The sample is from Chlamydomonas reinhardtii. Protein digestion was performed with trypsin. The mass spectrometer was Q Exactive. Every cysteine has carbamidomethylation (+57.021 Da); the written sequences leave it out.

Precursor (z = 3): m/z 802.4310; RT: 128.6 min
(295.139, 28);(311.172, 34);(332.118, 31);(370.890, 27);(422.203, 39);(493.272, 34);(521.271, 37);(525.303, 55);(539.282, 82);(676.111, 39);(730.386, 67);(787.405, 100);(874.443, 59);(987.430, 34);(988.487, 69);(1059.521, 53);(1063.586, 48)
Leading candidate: EVGPGVPLSGAVLAVANSGPGGTGSVR
Confidence: very likely
Other contenders: none
Mods: none | Molecular formula: C103H173N31O35 | Monoisotopic mass: 2404.2710 Da | Mass error: +0.1 ppm | Explained intensity: 77% | Backbone bonds with an ion: 7 of 26 | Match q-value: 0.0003 | Protein match: Mitochondrial ribosomal protein S17 (CHLRE_07g337800v5, A0A2K3DKB4) | Residues: 170-196 | Protein's organism: Chlamydomonas reinhardtii | Measured neutral mass: 2404.271 Da
Assignments: 787.405 is y9 | 539.282 is b6 | 988.487 is y11 | 730.386 is y8 | 874.443 is y10 | 525.303 is internal PLSGAV | 1059.521 is y12 | 1063.586 is b12 | 422.203 is b5-H2O | 521.271 is b6-H2O | 311.172 is internal VGPG